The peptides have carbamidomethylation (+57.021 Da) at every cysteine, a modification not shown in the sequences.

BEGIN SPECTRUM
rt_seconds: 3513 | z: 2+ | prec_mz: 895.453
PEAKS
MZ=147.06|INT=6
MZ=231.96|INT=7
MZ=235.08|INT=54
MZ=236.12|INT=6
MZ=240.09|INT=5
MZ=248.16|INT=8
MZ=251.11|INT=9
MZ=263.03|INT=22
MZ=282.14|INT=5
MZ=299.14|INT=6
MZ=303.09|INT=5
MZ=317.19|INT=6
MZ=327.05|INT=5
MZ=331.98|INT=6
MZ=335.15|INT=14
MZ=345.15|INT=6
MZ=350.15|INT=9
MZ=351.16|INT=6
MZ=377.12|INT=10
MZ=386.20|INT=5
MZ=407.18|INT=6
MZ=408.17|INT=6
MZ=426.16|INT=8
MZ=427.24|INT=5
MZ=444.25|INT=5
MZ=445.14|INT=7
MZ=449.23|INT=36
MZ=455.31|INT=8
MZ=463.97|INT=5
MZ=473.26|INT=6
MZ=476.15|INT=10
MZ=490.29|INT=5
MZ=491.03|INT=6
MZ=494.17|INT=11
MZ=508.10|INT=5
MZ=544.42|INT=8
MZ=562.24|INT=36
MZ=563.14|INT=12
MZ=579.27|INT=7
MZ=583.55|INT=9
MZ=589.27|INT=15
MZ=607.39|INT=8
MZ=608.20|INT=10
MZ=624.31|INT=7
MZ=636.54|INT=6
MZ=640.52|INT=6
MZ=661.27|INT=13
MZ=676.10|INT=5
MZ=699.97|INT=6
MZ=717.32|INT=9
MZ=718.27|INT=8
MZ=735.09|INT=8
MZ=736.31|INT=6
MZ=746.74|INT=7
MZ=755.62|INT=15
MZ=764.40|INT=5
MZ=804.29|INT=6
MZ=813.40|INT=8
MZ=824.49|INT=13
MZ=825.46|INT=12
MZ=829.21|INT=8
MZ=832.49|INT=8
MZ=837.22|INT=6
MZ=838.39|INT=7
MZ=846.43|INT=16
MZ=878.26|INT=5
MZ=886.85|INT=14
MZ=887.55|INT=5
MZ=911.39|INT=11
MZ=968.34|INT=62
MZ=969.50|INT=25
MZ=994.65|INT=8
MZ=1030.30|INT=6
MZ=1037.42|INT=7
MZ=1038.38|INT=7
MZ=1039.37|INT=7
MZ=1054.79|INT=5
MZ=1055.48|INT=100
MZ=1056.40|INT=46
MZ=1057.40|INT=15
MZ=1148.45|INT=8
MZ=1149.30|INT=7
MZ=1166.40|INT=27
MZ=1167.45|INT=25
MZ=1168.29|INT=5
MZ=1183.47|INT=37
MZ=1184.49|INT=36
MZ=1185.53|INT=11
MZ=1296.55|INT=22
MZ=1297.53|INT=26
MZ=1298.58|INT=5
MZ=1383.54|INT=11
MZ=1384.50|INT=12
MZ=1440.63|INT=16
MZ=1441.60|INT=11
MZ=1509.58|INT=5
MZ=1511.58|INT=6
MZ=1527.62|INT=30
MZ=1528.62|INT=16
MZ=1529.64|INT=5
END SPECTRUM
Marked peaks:
147.06: y1
235.08: a2
248.16: y2
263.03: b2
317.19: y3-H2O
331.98: b3-H2O
335.15: y3
350.15: b3
407.18: b4
449.23: y4
476.15: b5-H2O
494.17: b5
562.24: y5
563.14: y5 isotope
579.27: a6
589.27: b6-H2O
661.27: y6
717.32: b7-H2O
764.40: y15(2+)
804.29: b8-H2O
824.49: y7
911.39: y8
968.34: y9
969.50: y9 isotope
1037.42: y10-H2O
1038.38: y10-NH3
1055.48: y10
1056.40: y10 isotope
1166.40: y11-NH3
1167.45: y11-NH3 isotope
1183.47: y11
1296.55: y12
1383.54: y13
1440.63: y14
1441.60: y14 isotope
1509.58: y15-H2O
1527.62: y15
1528.62: y15 isotope
Best candidate: VYSGSLQSGSYVLNSTK (prob. 0.99)
Mods: none | Chemical formula: C78H124N20O28 | Calculated mass: 1788.8894 Da | Intensity explained: 60% | Bond coverage: 15 of 16 | From protein: Elongation factor G (fusA, D6GR12) | Protein positions: 328-344 | Species: Filifactor alocis | Order not shown by the fragments: V1-Y2

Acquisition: The origin of the sample is Filifactor alocis. The study compares the whole proteomes of a Filifactor alocis reference strain and nine clinical oral isolates by label-free quantification, in triplicate cultures per strain. Strains carrying the RTX toxin gene ftxA are compared with strains lacking it. Sample conditions: material: cells; medium: fastidious anaerobe agar; time: 3 days; extract: tryptic digest (PreOmics iST). Digestion was done with trypsin. Instrument = Orbitrap Fusion; fragmentation = HCD. MS2 resolution: low (0.5 m/z tolerance).